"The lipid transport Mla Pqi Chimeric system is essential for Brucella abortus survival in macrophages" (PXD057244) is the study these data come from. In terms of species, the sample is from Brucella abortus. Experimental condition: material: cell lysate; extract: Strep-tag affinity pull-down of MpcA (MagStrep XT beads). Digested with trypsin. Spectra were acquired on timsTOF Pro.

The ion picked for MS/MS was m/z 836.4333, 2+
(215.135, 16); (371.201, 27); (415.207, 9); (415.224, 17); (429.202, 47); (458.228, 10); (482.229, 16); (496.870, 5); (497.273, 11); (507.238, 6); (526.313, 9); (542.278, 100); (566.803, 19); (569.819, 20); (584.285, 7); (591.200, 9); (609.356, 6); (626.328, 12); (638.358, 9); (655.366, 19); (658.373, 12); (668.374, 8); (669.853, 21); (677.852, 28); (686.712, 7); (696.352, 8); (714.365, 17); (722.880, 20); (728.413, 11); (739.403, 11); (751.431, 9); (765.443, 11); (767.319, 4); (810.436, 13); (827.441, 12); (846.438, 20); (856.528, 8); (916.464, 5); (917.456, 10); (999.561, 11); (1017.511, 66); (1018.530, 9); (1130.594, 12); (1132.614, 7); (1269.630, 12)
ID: DIAEIITAN[Deamidated]GFTLHR (prob. 0.45)
Observed mass: 1670.852 Da
Annotation: y_4 = 526.313, y_8 = 916.464, y_9 = 1017.511, y_10 = 1130.594, b_4 = 429.202, b_5 = 542.278, b_6 = 655.366, b_8 = 827.441, y_12-H2O++ = 677.852